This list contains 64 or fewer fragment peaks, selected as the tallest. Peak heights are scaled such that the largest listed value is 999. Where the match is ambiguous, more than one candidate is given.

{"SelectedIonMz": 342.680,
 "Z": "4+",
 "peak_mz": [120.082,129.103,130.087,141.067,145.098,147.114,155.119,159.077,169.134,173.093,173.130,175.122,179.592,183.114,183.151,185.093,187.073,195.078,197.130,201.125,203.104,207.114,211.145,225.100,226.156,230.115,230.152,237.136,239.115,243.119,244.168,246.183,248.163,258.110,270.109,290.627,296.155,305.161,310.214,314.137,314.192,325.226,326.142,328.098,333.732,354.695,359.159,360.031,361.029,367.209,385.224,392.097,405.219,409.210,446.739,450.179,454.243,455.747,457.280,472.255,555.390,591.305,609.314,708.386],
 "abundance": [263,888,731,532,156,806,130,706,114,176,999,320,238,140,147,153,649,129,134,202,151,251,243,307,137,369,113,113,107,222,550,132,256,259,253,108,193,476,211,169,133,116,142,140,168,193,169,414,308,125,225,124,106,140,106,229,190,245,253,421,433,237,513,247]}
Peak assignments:
| m/z | ion |
|---|---|
| 129.103 | y1-H2O |
| 130.087 | y1-NH3 |
| 145.098 | int AT-CO |
| 147.114 | y1 |
| 159.077 | a2 |
| 173.093 | int AT |
| 173.130 | int TV-CO |
| 183.114 | int TV-H2O |
| 185.093 | int TT-H2O |
| 187.073 | b2 |
| 201.125 | int TV |
| 203.104 | int TT |
| 225.100 | int HS |
| 230.115 | a3 |
| 230.152 | y2-H2O |
| 237.136 | int VH |
| 239.115 | int HT |
| 248.163 | y2 |
| 258.110 | b3 |
| 296.155 | y5-H2O++ |
| 305.161 | y5++ |
| 354.695 | y6++ |
| 359.159 | b4 |
| 367.209 | y3-H2O |
| 385.224 | y3 |
| 405.219 | y7++ |
| 446.739 | y8-H2O++ |
| 454.243 | y4-H2O |
| 455.747 | y8++ |
| 472.255 | y4 |
| 591.305 | y5-H2O |
| 609.314 | y5 |
| 708.386 | y6 |
What it could be:
- ADATVTTVHSHTK (0.99)
Mods: none
Chemical formula: C57H94N18O21
Theoretical neutral mass: 1366.6841 Da
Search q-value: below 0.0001
Observed mass: 1366.691 Da

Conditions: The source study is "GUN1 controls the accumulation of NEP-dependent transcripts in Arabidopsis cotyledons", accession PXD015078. Biological source: Arabidopsis thaliana. Sample details: strain: Col-0; genotype: wild type; material: seedlings (cotyledons); treatment: lincomycin; time: 6 days after sowing; extract: soluble protein fraction. Proteolysis was carried out with trypsin. Instrument of acquisition: Q Exactive.